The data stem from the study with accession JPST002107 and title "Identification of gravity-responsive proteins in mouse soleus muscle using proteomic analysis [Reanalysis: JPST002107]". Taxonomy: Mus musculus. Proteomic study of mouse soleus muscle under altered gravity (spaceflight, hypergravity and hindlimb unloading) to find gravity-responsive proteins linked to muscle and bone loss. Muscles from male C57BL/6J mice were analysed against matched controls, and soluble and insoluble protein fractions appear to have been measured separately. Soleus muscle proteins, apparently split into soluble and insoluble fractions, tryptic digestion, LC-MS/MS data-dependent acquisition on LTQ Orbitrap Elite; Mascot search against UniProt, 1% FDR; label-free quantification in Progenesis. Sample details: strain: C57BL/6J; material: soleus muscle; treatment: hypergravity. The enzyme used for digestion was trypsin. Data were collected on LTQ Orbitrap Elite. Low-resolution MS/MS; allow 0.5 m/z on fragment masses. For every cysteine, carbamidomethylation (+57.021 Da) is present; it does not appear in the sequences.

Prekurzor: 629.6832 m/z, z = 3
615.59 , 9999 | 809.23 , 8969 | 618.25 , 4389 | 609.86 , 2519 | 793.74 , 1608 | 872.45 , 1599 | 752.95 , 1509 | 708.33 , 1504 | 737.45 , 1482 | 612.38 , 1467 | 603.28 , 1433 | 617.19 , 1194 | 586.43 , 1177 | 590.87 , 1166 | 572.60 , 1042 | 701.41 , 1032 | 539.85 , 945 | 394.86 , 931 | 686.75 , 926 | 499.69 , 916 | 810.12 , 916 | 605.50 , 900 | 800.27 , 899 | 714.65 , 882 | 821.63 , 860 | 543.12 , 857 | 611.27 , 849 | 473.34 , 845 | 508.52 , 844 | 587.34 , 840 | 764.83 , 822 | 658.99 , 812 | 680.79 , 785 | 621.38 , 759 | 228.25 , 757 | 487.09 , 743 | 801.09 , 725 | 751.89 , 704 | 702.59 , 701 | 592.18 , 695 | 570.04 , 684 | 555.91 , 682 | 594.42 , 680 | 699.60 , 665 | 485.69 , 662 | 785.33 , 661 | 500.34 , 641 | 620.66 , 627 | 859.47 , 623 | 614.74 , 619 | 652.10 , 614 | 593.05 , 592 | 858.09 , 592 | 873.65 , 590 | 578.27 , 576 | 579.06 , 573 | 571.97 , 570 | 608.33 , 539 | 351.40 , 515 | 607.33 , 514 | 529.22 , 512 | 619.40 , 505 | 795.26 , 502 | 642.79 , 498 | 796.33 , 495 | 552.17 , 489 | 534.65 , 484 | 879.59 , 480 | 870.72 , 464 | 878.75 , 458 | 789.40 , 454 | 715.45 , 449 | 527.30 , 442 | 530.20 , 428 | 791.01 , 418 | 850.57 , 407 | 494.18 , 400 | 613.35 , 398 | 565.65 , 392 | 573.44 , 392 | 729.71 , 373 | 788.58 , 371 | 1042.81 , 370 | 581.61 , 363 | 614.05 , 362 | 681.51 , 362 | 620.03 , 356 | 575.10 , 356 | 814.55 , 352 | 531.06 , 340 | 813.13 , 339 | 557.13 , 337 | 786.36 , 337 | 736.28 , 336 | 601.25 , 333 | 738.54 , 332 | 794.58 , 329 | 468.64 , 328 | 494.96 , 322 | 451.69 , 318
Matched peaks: y4 473.34, y5 +I 586.43, y6 +Q 714.65, y8 +SA 872.45, y12^2 658.99, y14^2 +N[Deamidated]W 809.23, b5 708.33, b8^2 +HGL 508.52, b13^2 764.83, b14^2 +N 821.63, y6 13C 715.45, y8 13C 873.65
Leading candidate: LRN[Deamidated]WHHGLSAQILNVK, probability 55% or LR[Deamidated]NWHHGLSAQILNVK, probability 35%
Localization is not certain.
Source protein: Isoform 5 of LIM domain-binding protein 3 (Ldb3, Q9JKS4-5)
Species: Mus musculus